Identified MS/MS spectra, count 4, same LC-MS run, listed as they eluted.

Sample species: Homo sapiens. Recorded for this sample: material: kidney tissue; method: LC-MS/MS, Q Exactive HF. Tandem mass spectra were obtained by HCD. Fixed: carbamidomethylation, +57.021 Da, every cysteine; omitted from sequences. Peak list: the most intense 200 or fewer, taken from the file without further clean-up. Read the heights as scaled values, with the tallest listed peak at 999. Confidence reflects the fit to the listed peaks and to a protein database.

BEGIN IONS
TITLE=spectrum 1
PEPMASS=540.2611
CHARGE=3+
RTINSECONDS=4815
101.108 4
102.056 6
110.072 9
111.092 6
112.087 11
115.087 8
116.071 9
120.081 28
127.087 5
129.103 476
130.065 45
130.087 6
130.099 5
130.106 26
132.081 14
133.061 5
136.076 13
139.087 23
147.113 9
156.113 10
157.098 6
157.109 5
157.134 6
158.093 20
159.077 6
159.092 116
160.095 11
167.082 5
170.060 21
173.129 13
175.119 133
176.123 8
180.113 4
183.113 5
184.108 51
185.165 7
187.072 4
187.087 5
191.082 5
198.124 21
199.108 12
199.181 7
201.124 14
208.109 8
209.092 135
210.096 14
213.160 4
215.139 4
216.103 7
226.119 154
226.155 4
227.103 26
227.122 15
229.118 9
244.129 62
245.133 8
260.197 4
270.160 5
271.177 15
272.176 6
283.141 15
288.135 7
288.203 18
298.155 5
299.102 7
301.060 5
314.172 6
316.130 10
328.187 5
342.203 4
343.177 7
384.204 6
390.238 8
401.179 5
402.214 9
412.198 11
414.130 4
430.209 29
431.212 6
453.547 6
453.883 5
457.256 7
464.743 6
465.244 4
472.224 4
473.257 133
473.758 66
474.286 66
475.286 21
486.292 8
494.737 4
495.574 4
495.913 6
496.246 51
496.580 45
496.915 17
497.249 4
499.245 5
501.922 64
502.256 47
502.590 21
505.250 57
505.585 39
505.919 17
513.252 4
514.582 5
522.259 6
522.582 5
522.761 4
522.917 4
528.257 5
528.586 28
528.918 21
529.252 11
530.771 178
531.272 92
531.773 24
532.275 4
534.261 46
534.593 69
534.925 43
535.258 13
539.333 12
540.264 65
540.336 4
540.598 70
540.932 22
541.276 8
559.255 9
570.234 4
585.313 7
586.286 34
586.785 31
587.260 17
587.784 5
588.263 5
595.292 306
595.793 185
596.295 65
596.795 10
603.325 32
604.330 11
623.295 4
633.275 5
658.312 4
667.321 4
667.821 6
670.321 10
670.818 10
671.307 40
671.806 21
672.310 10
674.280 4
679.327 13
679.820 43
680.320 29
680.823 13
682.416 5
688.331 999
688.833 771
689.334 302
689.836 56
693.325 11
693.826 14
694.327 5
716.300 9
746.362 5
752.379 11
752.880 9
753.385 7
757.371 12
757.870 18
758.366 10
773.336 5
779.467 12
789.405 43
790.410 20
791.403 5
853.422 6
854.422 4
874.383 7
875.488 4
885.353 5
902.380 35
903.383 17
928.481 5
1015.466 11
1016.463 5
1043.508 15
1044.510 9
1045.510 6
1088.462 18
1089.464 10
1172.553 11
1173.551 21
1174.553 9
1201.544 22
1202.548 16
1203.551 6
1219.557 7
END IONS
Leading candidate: DKWEDRWEWLR 0.90
Share of listed intensity explained: 71%
Measured neutral mass: 1617.761 Da
Residues the ladder does not order: none
What each peak is: 101.108 imm K | 102.056 imm E | 112.087 imm R-NH3 | 157.109 y1-H2O+ | 158.093 y1-NH3+ | 159.092 imm W | 160.095 imm W iso1 | 175.119 y1+ | 176.123 y1+ iso1 | 226.119 b2-H2O+ | 227.103 b2-NH3+ | 227.122 b2-H2O+ iso1 | 244.129 b2+ | 245.133 b2+ iso1 | 271.177 y2-NH3+ | 288.135 internal WE-CO | 288.203 y2+ | 316.130 internal WE | 401.179 internal EDR | 402.214 a3+ | 412.198 b3-H2O+ | 430.209 b3+ | 431.212 b3+ iso1 | 457.256 y3-NH3+ | 464.743 y6-NH3++ | 465.244 y6-NH3++ iso1 | 473.257 y6++ | 473.758 y6++ iso1 | 474.286 y3+ | 475.286 y3+ iso1 | 501.922 y10+++ | 502.256 y10+++ iso1 | 502.590 y10+++ iso2 | 522.259 y7-NH3++ | 522.761 y7-NH3++ iso1 | 530.771 y7++ | 531.272 y7++ iso1 | 531.773 y7++ iso2 | 532.275 y7++ iso3 | 534.261 prec-H2O+++ | 534.593 prec-NH3+++ | 534.925 prec-NH3+++ iso1 | 535.258 prec-NH3+++ iso2 | 540.264 prec+++ | 540.598 prec+++ iso1 | 540.932 prec+++ iso2 | 559.255 b4+ | 585.313 y4-H2O+ | 586.286 y8-H2O++ | 586.785 y8-H2O++ iso1 | 587.260 internal WEDR | 588.263 internal WEDR iso1 | 595.292 y8++ | 595.793 y8++ iso1 | 596.295 y8++ iso2 | 596.795 y8++ iso3 | 603.325 y4+ | 604.330 y4+ iso1 | 658.312 internal RWEW | 674.280 b5+ | 679.327 y9-H2O++ | 679.820 y9-NH3++ | 680.320 y9-NH3++ iso1 | 680.823 y9-NH3++ iso2 | 688.331 y9++ | 688.833 y9++ iso1 | 689.334 y9++ iso2 | 689.836 y9++ iso3 | 752.379 y10++ | 752.880 y10++ iso1 | 753.385 y10++ iso2 | 789.405 y5+ | 790.410 y5+ iso1 | 928.481 y6-NH3+ | 1043.508 y7-NH3+ | 1044.510 y7-NH3+ iso1 | 1045.510 y7-NH3+ iso2 | 1172.553 y8-NH3+

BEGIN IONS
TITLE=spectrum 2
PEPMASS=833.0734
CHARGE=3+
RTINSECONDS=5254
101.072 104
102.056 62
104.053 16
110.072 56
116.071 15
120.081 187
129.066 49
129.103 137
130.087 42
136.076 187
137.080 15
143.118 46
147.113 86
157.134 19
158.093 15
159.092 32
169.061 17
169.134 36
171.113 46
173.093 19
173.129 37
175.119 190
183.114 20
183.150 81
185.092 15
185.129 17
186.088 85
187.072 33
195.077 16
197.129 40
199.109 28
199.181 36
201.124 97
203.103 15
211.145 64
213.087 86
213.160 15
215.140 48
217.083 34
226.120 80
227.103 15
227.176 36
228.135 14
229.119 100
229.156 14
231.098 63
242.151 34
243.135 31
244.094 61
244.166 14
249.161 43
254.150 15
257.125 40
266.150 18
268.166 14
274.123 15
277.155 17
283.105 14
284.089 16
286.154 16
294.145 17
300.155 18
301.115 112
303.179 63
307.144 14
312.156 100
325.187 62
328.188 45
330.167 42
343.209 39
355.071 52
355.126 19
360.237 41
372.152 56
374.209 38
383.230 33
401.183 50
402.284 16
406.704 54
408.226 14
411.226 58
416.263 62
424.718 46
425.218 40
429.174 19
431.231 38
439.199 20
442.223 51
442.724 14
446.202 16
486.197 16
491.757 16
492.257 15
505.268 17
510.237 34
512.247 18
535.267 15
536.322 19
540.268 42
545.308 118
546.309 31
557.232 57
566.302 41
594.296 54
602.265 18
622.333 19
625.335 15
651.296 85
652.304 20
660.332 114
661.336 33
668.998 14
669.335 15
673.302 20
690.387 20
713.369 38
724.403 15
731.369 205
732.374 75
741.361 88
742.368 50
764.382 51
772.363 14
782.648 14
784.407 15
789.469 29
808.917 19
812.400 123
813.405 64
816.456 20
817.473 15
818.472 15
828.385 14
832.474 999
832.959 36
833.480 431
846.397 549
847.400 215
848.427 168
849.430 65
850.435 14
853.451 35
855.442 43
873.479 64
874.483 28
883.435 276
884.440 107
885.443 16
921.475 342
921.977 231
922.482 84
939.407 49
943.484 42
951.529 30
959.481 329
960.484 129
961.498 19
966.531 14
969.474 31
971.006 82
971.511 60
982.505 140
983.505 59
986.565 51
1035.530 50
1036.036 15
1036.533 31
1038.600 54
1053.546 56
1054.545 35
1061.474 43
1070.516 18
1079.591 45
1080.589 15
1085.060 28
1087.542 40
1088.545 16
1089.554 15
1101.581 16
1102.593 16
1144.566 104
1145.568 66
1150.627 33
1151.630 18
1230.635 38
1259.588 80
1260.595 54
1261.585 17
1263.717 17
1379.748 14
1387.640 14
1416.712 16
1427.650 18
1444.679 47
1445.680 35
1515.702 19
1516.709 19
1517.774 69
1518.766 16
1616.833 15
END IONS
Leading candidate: PLYGYFAAVAGQDGQIDADELQR 0.99
Share of listed intensity explained: 49%
Measured neutral mass: 2496.198 Da
Residues the ladder does not order: P1-L2
What each peak is: 101.072 imm Q | 102.056 imm E | 120.081 imm F | 129.066 internal AG | 136.076 imm Y | 137.080 imm Y iso1 | 143.118 internal AV-CO | 158.093 y1-NH3+ | 171.113 internal AV | 175.119 y1+ | 183.150 a2+ | 186.088 internal GQ | 187.072 internal DA | 201.124 internal ID-CO | 211.145 b2+ | 215.140 internal EL-CO | 228.135 internal VAG | 229.119 internal ID | 242.151 internal QI | 243.135 internal EL | 244.094 internal QD | 249.161 internal LY-CO | 257.125 internal AGQ | 277.155 internal LY | 286.154 y2-NH3+ | 300.155 internal IDA | 301.115 internal GQD | 303.179 y2+ | 372.152 internal AGQD | 374.209 b3+ | 416.263 y3+ | 429.174 internal QDGQ | 431.231 b4+ | 439.199 internal GYFA | 535.267 y9-H2O++ | 545.308 y4+ | 546.309 y4+ iso1 | 566.302 a5+ | 594.296 b5+ | 660.332 y5+ | 661.336 y5+ iso1 | 713.369 a6+ | 731.369 y6+ | 732.374 y6+ iso1 | 741.361 b6+ | 742.368 b6+ iso1 | 784.407 a7+ | 812.400 b7+ | 813.405 b7+ iso1 | 828.385 y7-H2O+ | 846.397 y7+ | 847.400 y7+ iso1 | 855.442 a8+ | 883.435 b8+ | 884.440 b8+ iso1 | 885.443 b8+ iso2 | 959.481 y8+ | 960.484 y8+ iso1 | 982.505 b9+ | 983.505 b9+ iso1 | 1035.530 b10-H2O+ | 1036.533 b10-H2O+ iso1 | 1053.546 b10+ | 1054.545 b10+ iso1 | 1070.516 y9-NH3+ | 1087.542 y9+ | 1088.545 y9+ iso1 | 1089.554 y9+ iso2 | 1144.566 y10+ | 1145.568 y10+ iso1 | 1259.588 y11+ | 1260.595 y11+ iso1 | 1387.640 y12+ | 1427.650 y13-NH3+ | 1444.679 y13+ | 1445.680 y13+ iso1 | 1515.702 y14+ | 1516.709 y14+ iso1

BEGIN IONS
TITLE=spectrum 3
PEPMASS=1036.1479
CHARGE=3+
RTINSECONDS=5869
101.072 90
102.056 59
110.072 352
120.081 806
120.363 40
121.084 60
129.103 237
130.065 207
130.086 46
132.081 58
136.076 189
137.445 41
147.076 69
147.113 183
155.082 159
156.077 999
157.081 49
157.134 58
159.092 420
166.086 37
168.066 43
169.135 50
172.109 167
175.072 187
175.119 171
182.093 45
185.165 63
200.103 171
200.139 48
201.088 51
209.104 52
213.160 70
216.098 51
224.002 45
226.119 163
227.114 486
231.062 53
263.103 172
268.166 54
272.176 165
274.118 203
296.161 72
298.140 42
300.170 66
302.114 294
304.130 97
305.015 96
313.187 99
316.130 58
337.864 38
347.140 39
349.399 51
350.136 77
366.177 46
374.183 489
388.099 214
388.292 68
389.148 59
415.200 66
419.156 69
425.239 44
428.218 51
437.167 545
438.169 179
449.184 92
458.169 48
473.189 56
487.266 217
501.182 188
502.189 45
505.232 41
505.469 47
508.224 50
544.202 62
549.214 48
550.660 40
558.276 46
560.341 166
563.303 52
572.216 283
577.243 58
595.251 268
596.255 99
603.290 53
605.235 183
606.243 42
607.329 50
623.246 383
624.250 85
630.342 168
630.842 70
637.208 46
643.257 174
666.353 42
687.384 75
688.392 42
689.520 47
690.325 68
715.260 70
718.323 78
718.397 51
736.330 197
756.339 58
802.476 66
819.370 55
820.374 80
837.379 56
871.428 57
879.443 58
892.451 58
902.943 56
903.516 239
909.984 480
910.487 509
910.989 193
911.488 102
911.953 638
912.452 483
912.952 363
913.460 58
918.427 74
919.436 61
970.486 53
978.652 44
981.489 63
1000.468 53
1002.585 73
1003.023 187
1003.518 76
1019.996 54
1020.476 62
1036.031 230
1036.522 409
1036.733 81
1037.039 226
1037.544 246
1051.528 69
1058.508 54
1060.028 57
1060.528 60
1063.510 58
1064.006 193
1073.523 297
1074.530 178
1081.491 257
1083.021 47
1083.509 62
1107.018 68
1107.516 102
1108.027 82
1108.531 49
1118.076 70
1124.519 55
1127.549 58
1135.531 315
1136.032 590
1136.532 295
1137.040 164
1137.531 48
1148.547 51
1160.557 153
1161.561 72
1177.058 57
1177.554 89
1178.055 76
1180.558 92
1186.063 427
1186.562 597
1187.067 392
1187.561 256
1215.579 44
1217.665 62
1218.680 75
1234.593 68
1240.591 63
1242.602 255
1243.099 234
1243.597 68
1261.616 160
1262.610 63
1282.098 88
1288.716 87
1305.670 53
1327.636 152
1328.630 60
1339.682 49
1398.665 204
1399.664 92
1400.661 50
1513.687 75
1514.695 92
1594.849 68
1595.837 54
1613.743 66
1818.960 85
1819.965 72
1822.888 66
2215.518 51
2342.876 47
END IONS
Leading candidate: SSFDWLTGSSTDPLVDHTSPSSDSLLFAH 0.99
Share of listed intensity explained: 56%
Measured neutral mass: 3105.422 Da
Residues the ladder does not order: F3-D4, T11-D12, P13-V15, P20-D23, S24-L25
What each peak is: 110.072 imm H | 120.081 imm F | 121.084 imm F iso1 | 147.076 a2+ | 156.077 y1+ | 157.081 y1+ iso1 | 159.092 imm W | 175.072 b2+ | 185.165 internal LV-CO | 209.104 y2-H2O+ | 213.160 internal LV | 227.114 y2+ | 263.103 internal FD | 272.176 internal WL-CO | 274.118 internal DW-CO | 300.170 internal WL | 302.114 internal DW | 304.130 b3-H2O+ | 350.136 internal SFD | 374.183 y3+ | 415.200 internal DWL | 419.156 b4-H2O+ | 425.239 internal DPLV | 437.167 b4+ | 438.169 b4+ iso1 | 449.184 internal FDW | 487.266 y4+ | 595.251 a5+ | 596.255 a5+ iso1 | 605.235 b5-H2O+ | 606.243 b5-H2O+ iso1 | 623.246 b5+ | 624.250 b5+ iso1 | 687.384 y6+ | 688.392 y6+ iso1 | 718.323 b6-H2O+ | 736.330 b6+ | 819.370 b7-H2O+ | 837.379 b7+ | 871.428 y8-H2O+ | 902.943 y17-H2O++ | 911.953 y17++ | 912.452 y17++ iso1 | 912.952 y17++ iso2 | 913.460 y17++ iso3 | 1019.996 y19++ | 1063.510 y20++ | 1073.523 y10+ | 1074.530 y10+ iso1 | 1107.018 y21++ | 1107.516 y21++ iso1 | 1135.531 y22++ | 1136.032 y22++ iso1 | 1136.532 y22++ iso2 | 1137.040 y22++ iso3 | 1160.557 y11+ | 1161.561 y11+ iso1 | 1177.058 y23-H2O++ | 1177.554 y23-H2O++ iso1 | 1178.055 y23-H2O++ iso2 | 1186.063 y23++ | 1186.562 y23++ iso1 | 1187.067 y23++ iso2 | 1187.561 y23++ iso3 | 1242.602 y24++ | 1243.099 y24++ iso1 | 1243.597 y24++ iso2 | 1261.616 y12+ | 1262.610 y12+ iso1 | 1398.665 y13+ | 1399.664 y13+ iso1 | 1400.661 y13+ iso2 | 1513.687 y14+ | 1514.695 y14+ iso1 | 1822.888 y17+

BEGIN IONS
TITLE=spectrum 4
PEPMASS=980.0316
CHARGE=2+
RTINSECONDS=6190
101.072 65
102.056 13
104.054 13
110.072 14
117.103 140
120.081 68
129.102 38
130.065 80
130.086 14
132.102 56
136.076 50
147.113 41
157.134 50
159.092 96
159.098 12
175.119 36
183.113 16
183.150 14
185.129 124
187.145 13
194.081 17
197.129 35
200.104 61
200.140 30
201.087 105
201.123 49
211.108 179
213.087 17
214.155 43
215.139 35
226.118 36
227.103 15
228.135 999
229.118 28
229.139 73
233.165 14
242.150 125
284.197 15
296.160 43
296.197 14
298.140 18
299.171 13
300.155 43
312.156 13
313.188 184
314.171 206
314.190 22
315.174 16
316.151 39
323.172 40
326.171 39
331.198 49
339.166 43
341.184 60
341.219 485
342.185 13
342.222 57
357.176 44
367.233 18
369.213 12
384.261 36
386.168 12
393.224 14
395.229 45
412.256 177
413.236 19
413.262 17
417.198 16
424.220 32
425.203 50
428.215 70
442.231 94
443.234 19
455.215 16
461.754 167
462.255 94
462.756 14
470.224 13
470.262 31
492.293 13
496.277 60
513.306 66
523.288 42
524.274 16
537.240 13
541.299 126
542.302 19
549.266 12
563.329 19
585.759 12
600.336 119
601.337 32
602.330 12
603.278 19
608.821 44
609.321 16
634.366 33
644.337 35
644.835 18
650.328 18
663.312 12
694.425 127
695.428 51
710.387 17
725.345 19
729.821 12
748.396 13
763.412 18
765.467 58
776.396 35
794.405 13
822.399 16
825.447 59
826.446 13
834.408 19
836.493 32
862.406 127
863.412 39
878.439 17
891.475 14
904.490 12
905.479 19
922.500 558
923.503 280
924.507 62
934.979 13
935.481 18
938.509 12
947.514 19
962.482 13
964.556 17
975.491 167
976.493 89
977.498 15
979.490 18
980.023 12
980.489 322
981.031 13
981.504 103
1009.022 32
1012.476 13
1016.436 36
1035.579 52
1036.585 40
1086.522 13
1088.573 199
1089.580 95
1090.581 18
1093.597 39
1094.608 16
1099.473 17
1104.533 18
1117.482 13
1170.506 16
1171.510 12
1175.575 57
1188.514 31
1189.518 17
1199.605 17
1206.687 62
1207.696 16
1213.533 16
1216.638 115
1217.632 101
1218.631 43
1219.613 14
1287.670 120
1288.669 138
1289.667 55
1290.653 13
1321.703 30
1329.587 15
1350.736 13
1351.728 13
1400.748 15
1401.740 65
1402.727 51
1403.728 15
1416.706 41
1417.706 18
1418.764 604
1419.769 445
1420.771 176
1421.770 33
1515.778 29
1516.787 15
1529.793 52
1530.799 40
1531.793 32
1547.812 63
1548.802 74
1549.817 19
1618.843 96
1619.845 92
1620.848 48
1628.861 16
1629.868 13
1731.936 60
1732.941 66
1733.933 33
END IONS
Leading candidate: VQLAEPDLEQAAHLIQAL 0.99
Share of listed intensity explained: 51%
Measured neutral mass: 1958.049 Da
Residues the ladder does not order: V1-Q2, H13-L14, Q16-A17
What each peak is: 101.072 imm Q | 102.056 imm E | 110.072 imm H | 132.102 y1+ | 185.129 y2-H2O+ | 200.140 a2+ | 201.087 internal AE | 201.123 internal DL-CO | 211.108 b2-NH3+ | 213.087 internal PD | 214.155 internal QL-CO | 227.103 internal EP | 228.135 b2+ | 229.118 internal DL | 229.139 b2+ iso1 | 242.150 internal QL | 298.140 internal AEP | 313.188 y3-H2O+ | 314.171 y3-NH3+ | 314.190 y3-H2O+ iso1 | 315.174 y3-NH3+ iso1 | 326.171 internal PDL | 331.198 y3+ | 341.219 b3+ | 342.222 b3+ iso1 | 384.261 a4+ | 393.224 internal AAHL | 395.229 b4-NH3+ | 412.256 b4+ | 413.262 b4+ iso1 | 442.231 internal QLAE | 443.234 internal QLAE iso1 | 455.215 internal EPDL | 492.293 internal HLIQ | 513.306 a5+ | 523.288 b5-H2O+ | 524.274 b5-NH3+ | 541.299 b5+ | 542.302 b5+ iso1 | 694.425 y6+ | 695.428 y6+ iso1 | 765.467 y7+ | 836.493 y8+ | 905.479 b17-H2O++ | 964.556 y9+ | 1093.597 y10+ | 1094.608 y10+ iso1 | 1206.687 y11+ | 1207.696 y11+ iso1 | 1321.703 y12+ | 1400.748 y13-H2O+ | 1401.740 y13-NH3+ | 1418.764 y13+ | 1419.769 y13+ iso1 | 1420.771 y13+ iso2 | 1421.770 y13+ iso3 | 1515.778 b14+ | 1516.787 b14+ iso1 | 1529.793 y14-H2O+ | 1530.799 y14-H2O+ iso1 | 1531.793 y14-H2O+ iso2 | 1547.812 y14+ | 1548.802 y14+ iso1 | 1549.817 y14+ iso2 | 1618.843 y15+ | 1619.845 y15+ iso1 | 1620.848 y15+ iso2 | 1628.861 b15+ | 1629.868 b15+ iso1 | 1731.936 y16+ | 1732.941 y16+ iso1 | 1733.933 y16+ iso2
Another precursor seems to contribute: AQGEWSEDLTAWTLSDILPPQPENIK, charge 3, m/z 980.15; its peaks: 147.113 y1+ | 200.104 b2+ | 386.168 b4+ | 600.336 y5+ | 825.447 y7+ | 922.500 y8+ | 1016.436 b9+ | 1035.579 y9+ | 1117.482 b10+ | 1188.514 b11+ | 1350.736 y12+